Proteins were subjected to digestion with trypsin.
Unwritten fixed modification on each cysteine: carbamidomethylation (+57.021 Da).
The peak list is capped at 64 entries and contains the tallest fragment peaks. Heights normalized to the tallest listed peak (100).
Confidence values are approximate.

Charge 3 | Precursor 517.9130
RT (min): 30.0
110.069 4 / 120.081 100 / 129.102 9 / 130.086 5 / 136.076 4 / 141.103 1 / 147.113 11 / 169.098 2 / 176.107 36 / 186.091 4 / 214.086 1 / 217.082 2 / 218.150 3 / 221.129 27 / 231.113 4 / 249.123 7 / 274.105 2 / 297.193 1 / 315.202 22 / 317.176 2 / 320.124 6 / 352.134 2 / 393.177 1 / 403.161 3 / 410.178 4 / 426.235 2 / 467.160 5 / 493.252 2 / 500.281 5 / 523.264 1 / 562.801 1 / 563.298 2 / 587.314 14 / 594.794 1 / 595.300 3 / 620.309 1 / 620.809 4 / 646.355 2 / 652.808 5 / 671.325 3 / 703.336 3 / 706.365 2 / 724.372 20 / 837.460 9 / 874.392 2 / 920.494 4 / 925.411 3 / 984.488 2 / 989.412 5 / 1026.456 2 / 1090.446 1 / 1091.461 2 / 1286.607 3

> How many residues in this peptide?
The peptide has 14 residues.

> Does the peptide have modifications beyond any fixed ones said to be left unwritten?
Yes, it carries oxidation on M6.

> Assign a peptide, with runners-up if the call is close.
- FTDGFM[Oxidation]IHSGQPAK | 99%

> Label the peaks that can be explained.
immonium F 120.081, y1-H2O 129.102, y1-NH3 130.086, internal PA-CO 141.103, y1 147.113, internal PA 169.098, internal TD 217.082, y2 218.150, a2 221.129, b2-H2O 231.113, b2 249.123, internal TDG 274.105, y3-H2O 297.193, y3 315.202, internal DGF 320.124, internal GFM[Oxidation] 352.134, b4-H2O 403.161, internal HSGQ 410.178, y4-NH3 426.235, internal DGFM[Oxidation] 467.160, y5 500.281, y6 587.314, y11++ 594.794, y7-H2O 706.365, y7 724.372, y8 837.460, y9-CH4SO 920.494, y9 984.488, b10-H2O 1091.461

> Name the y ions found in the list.
y1, y2, y3, y5, y6, y7, y8, y9 and y11.